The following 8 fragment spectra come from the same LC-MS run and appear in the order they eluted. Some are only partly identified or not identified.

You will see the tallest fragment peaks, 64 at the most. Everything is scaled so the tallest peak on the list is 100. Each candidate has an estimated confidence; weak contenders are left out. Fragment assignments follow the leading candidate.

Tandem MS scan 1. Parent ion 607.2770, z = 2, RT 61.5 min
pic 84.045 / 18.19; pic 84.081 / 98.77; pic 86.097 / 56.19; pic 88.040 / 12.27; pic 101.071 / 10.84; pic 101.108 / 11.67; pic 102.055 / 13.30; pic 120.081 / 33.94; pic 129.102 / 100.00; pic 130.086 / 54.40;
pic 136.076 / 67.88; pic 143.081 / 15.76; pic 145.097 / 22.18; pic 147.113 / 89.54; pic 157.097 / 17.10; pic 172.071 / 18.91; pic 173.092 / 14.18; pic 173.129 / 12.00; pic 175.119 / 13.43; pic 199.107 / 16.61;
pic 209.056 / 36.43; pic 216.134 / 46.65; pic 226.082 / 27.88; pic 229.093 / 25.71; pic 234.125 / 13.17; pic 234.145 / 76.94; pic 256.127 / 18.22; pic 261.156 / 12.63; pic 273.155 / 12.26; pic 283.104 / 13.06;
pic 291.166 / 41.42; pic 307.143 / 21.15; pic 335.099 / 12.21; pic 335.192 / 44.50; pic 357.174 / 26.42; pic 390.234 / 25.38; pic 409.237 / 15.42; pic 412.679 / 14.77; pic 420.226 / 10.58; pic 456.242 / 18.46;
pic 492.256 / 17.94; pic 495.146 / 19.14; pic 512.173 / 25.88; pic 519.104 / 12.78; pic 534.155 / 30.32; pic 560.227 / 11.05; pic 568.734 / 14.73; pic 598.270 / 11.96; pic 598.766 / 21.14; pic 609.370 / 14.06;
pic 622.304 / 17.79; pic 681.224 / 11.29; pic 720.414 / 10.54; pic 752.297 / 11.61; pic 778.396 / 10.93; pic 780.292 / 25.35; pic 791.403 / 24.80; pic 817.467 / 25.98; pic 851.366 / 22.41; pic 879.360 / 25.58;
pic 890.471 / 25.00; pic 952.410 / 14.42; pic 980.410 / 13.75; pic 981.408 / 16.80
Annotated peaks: none made
Proposed peptide: unidentified

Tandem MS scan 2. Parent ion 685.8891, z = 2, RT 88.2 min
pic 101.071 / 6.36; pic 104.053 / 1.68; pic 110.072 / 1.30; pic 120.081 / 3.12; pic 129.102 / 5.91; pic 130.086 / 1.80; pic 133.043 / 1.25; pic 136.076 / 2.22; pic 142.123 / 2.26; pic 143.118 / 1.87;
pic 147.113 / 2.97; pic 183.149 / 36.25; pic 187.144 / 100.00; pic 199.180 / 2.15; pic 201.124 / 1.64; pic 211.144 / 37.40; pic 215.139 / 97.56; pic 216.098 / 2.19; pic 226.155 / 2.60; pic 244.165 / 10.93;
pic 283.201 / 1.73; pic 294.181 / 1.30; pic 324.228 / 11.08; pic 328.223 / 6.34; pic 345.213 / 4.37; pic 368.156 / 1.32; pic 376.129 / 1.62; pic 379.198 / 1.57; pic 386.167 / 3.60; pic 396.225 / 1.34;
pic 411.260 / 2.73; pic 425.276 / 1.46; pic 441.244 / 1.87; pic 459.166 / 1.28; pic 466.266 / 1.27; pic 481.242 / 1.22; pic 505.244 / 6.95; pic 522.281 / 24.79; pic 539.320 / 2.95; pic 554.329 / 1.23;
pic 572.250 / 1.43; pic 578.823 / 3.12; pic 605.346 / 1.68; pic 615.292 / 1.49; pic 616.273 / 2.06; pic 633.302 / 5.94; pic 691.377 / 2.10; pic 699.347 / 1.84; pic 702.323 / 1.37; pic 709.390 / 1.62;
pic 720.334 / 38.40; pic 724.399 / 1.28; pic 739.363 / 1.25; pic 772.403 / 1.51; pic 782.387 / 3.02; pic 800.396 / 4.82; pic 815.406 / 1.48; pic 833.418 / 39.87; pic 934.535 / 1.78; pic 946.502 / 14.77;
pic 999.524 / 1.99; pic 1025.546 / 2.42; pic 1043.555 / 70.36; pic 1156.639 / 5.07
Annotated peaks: none made
Proposed peptide: unidentified

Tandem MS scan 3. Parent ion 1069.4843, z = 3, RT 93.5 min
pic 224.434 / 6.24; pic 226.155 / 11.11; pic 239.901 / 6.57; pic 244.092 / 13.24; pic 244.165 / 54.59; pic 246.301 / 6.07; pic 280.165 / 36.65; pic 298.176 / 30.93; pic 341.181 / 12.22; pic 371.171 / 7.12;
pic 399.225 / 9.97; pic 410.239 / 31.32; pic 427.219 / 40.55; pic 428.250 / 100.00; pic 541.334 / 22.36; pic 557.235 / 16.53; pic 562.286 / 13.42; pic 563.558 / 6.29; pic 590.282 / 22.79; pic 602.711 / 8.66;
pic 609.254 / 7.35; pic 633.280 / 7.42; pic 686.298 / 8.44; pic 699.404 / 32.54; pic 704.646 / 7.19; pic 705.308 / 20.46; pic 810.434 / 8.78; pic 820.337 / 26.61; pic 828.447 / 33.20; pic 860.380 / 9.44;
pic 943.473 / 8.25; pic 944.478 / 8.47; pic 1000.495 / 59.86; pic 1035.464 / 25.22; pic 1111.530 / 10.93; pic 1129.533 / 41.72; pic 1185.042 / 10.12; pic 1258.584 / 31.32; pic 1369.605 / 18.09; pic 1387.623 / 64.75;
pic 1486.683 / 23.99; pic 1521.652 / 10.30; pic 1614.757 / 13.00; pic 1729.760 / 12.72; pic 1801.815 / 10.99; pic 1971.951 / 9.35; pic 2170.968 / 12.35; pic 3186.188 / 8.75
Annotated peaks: 820.34 -> y6, 399.23 -> b4, 1129.53 -> b20++, 1258.58 -> b22++, 1387.62 -> b24++, 1729.76 -> y14-H2O, 1185.04 -> b21-H2O++
Proposed peptide: LSTPQGPEYEDIEAEIDKELEEEEEER
Est. probability: 60%
Close rivals: another sequence or form (confidence 40%)

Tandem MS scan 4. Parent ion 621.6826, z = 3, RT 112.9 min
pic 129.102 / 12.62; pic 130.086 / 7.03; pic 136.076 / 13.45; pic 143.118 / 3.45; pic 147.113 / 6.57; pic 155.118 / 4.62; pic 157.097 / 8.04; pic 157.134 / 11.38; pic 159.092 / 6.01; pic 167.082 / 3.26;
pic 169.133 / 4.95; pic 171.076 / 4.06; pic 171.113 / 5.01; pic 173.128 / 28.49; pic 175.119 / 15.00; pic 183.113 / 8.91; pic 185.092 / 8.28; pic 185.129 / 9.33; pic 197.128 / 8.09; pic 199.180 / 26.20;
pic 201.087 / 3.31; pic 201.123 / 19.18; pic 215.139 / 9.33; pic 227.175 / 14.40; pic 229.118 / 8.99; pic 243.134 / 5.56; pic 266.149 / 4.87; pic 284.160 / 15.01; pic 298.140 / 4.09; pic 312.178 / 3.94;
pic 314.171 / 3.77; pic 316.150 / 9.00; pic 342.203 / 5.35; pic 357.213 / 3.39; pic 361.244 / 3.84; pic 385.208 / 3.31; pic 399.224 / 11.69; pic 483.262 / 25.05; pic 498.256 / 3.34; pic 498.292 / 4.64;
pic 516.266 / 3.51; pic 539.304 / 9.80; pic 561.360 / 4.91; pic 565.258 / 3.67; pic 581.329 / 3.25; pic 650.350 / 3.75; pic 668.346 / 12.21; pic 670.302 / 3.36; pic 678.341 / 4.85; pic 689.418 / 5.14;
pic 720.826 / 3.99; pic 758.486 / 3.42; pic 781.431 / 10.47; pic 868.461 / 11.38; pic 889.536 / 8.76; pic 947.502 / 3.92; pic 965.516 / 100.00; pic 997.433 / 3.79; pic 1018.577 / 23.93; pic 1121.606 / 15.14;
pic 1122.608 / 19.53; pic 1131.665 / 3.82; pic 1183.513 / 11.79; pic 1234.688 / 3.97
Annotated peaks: none made
Proposed peptide: no reliable match

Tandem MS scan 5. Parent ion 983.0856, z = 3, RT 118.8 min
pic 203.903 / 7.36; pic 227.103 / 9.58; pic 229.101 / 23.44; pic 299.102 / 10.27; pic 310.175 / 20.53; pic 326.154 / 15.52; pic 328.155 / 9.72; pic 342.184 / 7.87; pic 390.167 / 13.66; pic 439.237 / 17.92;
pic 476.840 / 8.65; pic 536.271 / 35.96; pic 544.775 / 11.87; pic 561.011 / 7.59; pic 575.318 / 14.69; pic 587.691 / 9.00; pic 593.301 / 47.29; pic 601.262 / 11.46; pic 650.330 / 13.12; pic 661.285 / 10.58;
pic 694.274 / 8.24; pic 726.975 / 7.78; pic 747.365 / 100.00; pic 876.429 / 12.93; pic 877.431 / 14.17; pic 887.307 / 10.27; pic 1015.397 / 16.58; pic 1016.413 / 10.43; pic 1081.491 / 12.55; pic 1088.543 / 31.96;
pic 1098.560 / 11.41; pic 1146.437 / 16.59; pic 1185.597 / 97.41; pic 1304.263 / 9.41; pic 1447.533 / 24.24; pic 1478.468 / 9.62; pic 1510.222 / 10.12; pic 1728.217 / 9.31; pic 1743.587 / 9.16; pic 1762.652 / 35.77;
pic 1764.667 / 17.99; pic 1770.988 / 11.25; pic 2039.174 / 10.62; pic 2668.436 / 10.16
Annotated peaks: none made
Proposed peptide: none found

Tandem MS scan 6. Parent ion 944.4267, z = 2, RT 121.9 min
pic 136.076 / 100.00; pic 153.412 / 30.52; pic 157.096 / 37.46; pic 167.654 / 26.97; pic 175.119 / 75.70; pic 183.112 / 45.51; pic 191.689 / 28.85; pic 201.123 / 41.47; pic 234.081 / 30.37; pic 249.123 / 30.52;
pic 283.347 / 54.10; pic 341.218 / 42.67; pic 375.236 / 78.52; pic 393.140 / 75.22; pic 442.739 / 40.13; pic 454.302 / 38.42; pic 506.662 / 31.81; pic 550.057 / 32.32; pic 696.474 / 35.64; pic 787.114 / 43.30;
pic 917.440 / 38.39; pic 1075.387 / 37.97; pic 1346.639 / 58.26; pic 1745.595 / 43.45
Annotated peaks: none made
Proposed peptide: unidentified

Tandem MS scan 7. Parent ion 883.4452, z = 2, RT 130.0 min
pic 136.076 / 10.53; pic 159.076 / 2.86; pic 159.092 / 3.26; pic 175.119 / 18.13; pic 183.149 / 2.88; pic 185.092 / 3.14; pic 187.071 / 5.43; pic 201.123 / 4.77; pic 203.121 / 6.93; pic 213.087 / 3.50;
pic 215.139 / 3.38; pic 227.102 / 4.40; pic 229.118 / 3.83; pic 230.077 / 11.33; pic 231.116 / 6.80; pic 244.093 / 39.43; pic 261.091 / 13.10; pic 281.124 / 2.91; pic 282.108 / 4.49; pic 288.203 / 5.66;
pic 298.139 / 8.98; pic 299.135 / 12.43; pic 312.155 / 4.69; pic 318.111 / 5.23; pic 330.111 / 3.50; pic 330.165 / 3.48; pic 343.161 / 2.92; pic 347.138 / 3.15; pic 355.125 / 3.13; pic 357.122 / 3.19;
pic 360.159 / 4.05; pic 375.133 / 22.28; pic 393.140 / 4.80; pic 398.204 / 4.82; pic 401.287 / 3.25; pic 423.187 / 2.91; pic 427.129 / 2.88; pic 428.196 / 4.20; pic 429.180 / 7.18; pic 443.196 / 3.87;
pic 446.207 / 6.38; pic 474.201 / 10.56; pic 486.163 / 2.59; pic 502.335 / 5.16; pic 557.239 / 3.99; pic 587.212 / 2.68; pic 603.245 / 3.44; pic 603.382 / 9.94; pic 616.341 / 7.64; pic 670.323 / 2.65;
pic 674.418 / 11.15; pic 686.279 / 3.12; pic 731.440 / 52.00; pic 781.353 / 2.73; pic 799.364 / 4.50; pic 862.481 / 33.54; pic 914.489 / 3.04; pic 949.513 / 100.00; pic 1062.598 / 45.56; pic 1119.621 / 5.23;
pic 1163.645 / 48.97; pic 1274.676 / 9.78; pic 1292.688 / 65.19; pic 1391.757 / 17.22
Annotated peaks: none made
Proposed peptide: no peptide assigned

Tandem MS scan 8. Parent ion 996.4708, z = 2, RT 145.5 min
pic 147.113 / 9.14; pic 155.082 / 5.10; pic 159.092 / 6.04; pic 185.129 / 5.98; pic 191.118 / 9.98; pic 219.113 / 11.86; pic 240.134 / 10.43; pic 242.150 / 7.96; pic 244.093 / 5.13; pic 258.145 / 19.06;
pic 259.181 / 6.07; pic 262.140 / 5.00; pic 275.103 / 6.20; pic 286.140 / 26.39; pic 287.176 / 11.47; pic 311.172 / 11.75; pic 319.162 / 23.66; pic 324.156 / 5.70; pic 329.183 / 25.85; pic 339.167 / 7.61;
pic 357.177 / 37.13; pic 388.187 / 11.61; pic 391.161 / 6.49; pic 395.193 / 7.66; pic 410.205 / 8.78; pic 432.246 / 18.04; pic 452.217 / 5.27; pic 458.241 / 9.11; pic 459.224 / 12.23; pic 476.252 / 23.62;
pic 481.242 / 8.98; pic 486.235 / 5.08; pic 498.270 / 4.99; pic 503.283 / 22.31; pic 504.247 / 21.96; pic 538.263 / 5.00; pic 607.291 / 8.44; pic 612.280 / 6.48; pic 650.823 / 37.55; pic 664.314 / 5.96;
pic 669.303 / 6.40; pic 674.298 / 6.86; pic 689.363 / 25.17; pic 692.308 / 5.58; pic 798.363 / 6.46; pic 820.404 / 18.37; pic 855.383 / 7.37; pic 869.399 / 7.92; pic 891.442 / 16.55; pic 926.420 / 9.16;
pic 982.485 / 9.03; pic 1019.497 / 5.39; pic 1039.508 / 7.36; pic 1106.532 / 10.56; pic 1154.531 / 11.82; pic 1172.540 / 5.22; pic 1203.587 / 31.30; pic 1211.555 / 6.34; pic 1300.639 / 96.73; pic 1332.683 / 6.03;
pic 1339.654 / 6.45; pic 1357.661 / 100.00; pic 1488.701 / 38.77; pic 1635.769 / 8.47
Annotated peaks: none made
Proposed peptide: unidentified

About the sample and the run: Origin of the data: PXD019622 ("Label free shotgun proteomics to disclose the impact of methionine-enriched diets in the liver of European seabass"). Material from Dicentrarchus labrax was analysed. Conditions of this sample: material: liver; time: 85 days of feeding. Cleavage enzyme: trypsin. Acquired on Q Exactive.